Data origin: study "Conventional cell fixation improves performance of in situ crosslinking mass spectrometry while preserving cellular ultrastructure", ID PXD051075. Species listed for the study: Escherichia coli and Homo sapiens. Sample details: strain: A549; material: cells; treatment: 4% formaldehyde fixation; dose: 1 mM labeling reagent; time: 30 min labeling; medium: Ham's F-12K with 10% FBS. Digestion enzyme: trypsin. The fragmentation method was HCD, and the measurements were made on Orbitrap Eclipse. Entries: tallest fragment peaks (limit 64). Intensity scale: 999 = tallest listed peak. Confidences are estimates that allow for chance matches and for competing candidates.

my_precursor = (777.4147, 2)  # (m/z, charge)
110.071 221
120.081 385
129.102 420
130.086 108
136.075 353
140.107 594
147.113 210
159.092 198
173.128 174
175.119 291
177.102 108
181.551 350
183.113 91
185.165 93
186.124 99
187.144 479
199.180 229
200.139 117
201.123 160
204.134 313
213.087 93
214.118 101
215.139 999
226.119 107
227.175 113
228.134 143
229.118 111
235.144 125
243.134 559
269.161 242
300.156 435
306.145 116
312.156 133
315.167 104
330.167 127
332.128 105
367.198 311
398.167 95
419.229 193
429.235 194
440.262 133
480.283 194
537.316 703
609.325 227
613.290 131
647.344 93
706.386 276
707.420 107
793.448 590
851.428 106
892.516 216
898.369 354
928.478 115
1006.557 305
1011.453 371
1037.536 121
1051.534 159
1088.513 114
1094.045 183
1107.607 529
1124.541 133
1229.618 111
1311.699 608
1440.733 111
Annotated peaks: 147.113: y1 | 204.134: y2 | 367.198: y3 | 480.283: y4 | 609.325: y5 | 793.448: y6 | 892.516: y7 | 1006.557: y8 | 1107.607: y9 | 1311.699: y11 | 1440.733: y12 | 243.134: b2 | 300.156: b3 | 129.102: y1-18 | 130.086: y1-17 | 186.124: y2-18 | 647.344: y11-18(2+) | 928.478: b8-17 | 215.139: a2 | 214.118: NV internal | 306.145: GFT internal | 315.167: TNV internal | 120.081: immonium F | 136.075: immonium Y
Likeliest peptide: IEGFTNVK[Propionyl]ELYGK (very likely)
Modifications: propionylation on K8 | Chemical formula: C72H112N16O22 | Calculated mass: 1552.8137 Da | Mass error: +0.7 ppm | Matched intensity: 49% | Backbone bonds with an ion: 12 of 12 | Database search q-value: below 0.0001 | From protein: PDZ domain-containing protein GIPC1 (GIPC1, O14908) | Location: 73-85 | Protein's organism: Homo sapiens